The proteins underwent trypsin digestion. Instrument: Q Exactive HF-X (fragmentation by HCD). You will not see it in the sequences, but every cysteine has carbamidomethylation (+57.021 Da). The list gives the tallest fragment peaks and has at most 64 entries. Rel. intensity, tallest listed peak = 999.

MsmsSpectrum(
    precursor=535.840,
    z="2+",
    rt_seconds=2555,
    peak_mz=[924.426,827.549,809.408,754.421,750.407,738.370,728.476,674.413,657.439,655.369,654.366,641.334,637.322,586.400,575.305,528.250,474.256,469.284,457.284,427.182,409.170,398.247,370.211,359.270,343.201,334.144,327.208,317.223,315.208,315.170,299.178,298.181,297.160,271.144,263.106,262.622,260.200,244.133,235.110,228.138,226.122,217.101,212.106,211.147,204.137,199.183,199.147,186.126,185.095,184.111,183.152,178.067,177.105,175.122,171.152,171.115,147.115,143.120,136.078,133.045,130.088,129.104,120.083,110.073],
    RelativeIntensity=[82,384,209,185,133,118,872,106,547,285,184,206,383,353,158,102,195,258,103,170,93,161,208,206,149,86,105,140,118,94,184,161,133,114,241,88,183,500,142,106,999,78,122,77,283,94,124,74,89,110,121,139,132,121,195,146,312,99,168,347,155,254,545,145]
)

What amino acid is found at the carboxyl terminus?
K, that is, lysine.

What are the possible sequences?
#1 GSVVAAGAVVIK, probability 99%

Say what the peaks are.
147.115 y1
260.200 y2
359.270 y3
586.400 y6
657.439 y7
728.476 y8
827.549 y9
244.133 b3
343.201 b4
129.104 y1-H2O
130.088 y1-NH3
226.122 b3-H2O
315.208 a4
228.138 int GAV
271.144 int AAGA
299.178 int VAAG
327.208 int GAVV

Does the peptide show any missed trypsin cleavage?
Missed cleavages: none.